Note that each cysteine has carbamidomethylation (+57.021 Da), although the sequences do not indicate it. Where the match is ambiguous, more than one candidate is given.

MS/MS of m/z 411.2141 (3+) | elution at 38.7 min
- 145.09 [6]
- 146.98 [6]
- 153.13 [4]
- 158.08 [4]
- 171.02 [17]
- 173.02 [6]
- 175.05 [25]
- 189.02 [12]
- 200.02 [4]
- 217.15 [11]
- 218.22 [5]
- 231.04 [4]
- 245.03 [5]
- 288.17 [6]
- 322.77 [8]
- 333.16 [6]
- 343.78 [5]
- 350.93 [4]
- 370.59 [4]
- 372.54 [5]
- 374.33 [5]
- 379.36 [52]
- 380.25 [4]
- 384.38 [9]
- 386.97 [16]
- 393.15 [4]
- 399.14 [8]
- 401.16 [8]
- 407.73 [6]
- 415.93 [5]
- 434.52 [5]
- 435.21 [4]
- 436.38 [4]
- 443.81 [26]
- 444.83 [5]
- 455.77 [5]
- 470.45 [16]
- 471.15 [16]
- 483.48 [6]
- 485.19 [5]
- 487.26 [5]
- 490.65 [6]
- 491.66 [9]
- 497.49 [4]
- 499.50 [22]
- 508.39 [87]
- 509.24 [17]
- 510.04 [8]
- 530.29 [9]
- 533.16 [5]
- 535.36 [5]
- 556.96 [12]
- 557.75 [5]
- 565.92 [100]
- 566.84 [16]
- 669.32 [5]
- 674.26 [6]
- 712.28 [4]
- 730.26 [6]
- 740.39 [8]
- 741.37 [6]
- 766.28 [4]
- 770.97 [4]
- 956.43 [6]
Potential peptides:
1. TDEEARELLR - very strong, 99%
Formula: C50H86N16O20 | Calculated monoisotopic mass: 1230.6204 Da | Matched intensity: 54% | Bond coverage: 9 of 9 | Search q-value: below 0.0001 | Observed mass: 1230.620 Da | Residues the ladder does not order: none
Identified fragments: 158.08 -> y1-17, 175.05 -> y1, 189.02 -> a2, 217.15 -> b2, 288.17 -> y2, 343.78 -> y5^2, 379.36 -> y6^2, 401.16 -> y3, 443.81 -> y7^2, 499.50 -> y8-18^2, 508.39 -> y8^2, 530.29 -> y4, 556.96 -> y9-18^2, 565.92 -> y9^2, 740.39 -> y6-17

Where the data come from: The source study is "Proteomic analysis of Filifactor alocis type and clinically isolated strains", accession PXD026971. The sample originates from Filifactor alocis. The sample: material: cells; medium: fastidious anaerobe agar; time: 3 days; extract: tryptic digest (PreOmics iST). Digest: trypsin. Run on Orbitrap Fusion, fragmented with HCD. Fragment masses are of low resolution, good to about 0.5 m/z.